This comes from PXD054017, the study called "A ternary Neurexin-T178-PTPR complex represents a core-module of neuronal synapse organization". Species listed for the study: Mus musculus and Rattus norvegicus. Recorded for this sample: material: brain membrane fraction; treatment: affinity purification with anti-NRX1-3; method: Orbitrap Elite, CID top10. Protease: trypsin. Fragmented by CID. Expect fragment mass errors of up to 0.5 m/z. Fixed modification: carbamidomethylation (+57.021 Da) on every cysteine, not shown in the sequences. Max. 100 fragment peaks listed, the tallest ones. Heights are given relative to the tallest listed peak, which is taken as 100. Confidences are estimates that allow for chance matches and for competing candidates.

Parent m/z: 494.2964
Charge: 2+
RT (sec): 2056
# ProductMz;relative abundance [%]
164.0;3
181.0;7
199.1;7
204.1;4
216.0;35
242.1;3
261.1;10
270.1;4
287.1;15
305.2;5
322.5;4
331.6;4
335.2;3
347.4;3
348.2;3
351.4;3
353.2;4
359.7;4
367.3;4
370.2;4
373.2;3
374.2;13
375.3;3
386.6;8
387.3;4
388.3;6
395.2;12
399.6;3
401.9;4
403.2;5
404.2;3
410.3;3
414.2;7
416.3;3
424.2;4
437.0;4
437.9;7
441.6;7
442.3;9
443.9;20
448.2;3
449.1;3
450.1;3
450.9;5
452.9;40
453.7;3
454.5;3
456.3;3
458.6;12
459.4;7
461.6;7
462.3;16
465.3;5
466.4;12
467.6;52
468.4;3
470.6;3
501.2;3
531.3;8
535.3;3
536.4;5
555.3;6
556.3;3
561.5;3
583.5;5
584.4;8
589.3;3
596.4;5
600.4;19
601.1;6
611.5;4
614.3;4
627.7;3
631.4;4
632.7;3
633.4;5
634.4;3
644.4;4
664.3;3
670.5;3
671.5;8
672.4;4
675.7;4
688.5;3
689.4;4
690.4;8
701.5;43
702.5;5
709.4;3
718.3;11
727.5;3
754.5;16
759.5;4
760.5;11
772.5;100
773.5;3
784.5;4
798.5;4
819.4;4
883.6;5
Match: SQATIIIGGK
Probability correct: 99%
Next best: none
Mods: none
Chemical formula: C43H78N12O14
Precursor mass error: +2.2 ppm
Matched intensity: 38%
Backbone bonds with an ion: 7 of 9
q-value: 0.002
Observed mass: 986.578 Da
Specificity: one end was not made by the enzyme
Order not shown by the fragments: S1-Q2, G9-K10
Interpreted peaks: 199.1: b2-NH3+ | 204.1: y2+ | 216.0: b2+ | 261.1: y3+ | 270.1: b3-NH3+ | 287.1: b3+ | 374.2: y4+ | 375.3: y4+ isotope | 386.6: y8++ | 501.2: b5+ | 596.4: b6-H2O+ | 600.4: y6+ | 614.3: b6+ | 701.5: y7+ | 702.5: y7+ isotope | 709.4: b7-H2O+ | 727.5: b7+ | 754.5: y8-H2O+ | 772.5: y8+ | 773.5: y8+ isotope | 784.5: b8+